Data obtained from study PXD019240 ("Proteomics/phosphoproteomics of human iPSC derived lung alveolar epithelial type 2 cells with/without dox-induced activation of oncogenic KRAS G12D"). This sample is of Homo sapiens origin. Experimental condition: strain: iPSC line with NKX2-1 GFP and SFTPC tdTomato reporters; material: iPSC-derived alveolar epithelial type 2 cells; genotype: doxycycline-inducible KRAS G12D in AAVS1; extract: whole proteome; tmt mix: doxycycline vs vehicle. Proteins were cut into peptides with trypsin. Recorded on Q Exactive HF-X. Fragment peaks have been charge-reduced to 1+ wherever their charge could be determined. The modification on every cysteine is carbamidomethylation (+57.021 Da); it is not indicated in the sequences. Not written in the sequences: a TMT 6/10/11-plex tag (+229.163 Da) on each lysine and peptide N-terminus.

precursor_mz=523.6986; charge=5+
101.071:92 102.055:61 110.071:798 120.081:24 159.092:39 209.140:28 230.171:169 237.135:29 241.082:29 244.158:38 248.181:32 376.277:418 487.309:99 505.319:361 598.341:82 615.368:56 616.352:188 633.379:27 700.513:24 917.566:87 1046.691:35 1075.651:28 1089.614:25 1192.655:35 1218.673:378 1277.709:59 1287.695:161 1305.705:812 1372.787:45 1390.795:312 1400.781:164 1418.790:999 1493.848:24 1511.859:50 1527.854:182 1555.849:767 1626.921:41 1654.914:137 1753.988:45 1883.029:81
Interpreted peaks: 376.277 y1+ +K | 505.319 y2+ +E | 633.379 y3+ +Q | 700.513 b2+ +IK | 917.566 b4+ +GC | 1218.673 b6+ +WD | 1305.705 b7+ +S | 1418.790 b8+ +I | 1555.849 b9+ +H | 1654.914 b10+ +V | 1753.988 b11+ +V | 1883.029 b12+ +E | 487.309 y2-H2O+ | 244.158 y2-H2O++ | 615.368 y3-H2O+ | 616.352 y3-NH3+ | 1287.695 b7-H2O+ | 1400.781 b8-H2O+ | 1277.709 a7+ | 1390.795 a8+ | 1527.854 a9+ | 1626.921 a10+ | 209.140 int(HV-CO) | 237.135 int(HV) | 101.071 Q immonium | 102.055 E immonium | 110.071 H immonium | 159.092 W immonium | 230.171 intact tag
Candidate: IKGCWDSIHVVEVQEK
Est. probability: 99%
Chemical formula: C109[13C]12H195N26[15N]3O32S; Mass error: +0.3 ppm; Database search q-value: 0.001; From protein: F-actin-capping protein subunit beta (CAPZB, P47756); Residues: 144-159; Organism: Homo sapiens; Measured neutral mass: 2613.457 Da; Order taken from the database: I1-K2, G3-C4, W5-D6